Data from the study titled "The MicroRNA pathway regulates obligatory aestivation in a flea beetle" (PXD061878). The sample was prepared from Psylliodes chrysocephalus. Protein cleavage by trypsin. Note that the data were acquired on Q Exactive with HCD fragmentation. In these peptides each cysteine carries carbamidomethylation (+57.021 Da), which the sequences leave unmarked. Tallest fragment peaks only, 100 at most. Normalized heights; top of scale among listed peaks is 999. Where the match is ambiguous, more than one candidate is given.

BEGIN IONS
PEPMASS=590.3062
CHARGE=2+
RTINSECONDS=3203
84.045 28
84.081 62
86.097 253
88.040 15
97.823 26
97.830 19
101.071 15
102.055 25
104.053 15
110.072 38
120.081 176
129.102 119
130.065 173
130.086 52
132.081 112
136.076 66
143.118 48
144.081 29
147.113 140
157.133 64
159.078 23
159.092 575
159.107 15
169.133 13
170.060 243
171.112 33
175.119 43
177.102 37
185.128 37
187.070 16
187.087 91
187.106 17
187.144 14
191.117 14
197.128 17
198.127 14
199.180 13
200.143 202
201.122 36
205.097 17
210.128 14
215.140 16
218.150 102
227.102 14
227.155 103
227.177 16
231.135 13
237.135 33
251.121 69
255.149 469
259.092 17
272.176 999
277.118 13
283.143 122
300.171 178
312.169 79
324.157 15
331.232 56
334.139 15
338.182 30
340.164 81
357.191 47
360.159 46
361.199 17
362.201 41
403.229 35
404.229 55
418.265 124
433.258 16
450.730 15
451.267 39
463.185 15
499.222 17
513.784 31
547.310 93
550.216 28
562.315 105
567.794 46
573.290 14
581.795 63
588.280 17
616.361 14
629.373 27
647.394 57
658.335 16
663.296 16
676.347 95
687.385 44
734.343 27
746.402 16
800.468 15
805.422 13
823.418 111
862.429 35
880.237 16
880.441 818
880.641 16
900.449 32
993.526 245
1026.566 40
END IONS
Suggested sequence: WLGFEESLAK - very strong, 99%
Elemental formula: C56H82N12O16
Precursor error: +0.6 ppm
Backbone bonds with an ion: 9 of 9
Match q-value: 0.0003
Source protein: KASH domain-containing protein (PSYICH_LOCUS12718, A0A9P0D983)
Position in protein: 2875-2884
Protein's organism: Psylliodes chrysocephalus
Residues the ladder does not order: none
Annotation:
147.113 → y1 +K
218.150 → y2 +A
331.232 → y3 +L
418.265 → y4 +S
547.310 → y5 +E
676.347 → y6 +E
823.418 → y7 +F
880.441 → y8 +G
993.526 → y9 +L
300.171 → b2 +WL
357.191 → b3 +G
129.102 → y1-H2O
130.086 → y1-NH3
201.122 → y2-NH3
658.335 → y6-H2O
862.429 → y8-H2O
272.176 → a2
581.795 → p-NH3++
143.118 → int. LG-CO
157.133 → int. LA-CO
171.112 → int. LG
177.102 → int. GF-CO
185.128 → int. LA
205.097 → int. GF
259.092 → int. EE
277.118 → int. FE
334.139 → int. GFE
463.185 → int. GFEE
84.045 → Imm-E-H2O
84.081 → Imm-K-NH3
86.097 → Imm-L/I
102.055 → Imm-E
120.081 → Imm-F
159.092 → Imm-W